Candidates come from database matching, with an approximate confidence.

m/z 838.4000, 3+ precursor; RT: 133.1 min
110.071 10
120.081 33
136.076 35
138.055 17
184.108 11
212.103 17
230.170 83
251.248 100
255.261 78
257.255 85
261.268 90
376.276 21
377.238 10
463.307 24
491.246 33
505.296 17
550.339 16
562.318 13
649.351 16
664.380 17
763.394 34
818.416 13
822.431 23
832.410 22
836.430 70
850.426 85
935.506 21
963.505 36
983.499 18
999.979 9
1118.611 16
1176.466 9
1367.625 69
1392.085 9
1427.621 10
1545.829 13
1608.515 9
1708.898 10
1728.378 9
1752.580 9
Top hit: (+229.16)-FQGSNSISSDDYFGDNSSK(+229.16)
Conf.: confident, 99%
Mods: a TMT 6/10/11-plex tag on the N-terminus and a TMT 6/10/11-plex tag on K19 | Formula: C102[13C]8H163N25[15N]2O40 | Calculated monoisotopic mass: 2512.1760 Da | Precursor mass error: +0.9 ppm | Explained intensity: 52% | Bonds covered: 14 of 18 | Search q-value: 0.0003 | Order not fixed by the main ion series: S8-D11, G14-D15
Peak labels: 120.081 is F immonium, 136.076 is Y immonium, 230.170 is intact tag, 376.276 is y1, 377.238 is b1, 463.307 is y2, 505.296 is b2, 550.339 is y3, 562.318 is b3, 649.351 is b4, 664.380 is y4, 763.394 is b5, 818.416 is y6-H2O, 822.431 is a6, 836.430 is y6, 850.426 is b6, 963.505 is b7, 983.499 is y7, 1367.625 is b11

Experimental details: In terms of species, the sample is from Mytilus galloprovincialis. The digest was prepared with trypsin. For these measurements the instrument was LTQ Orbitrap Elite.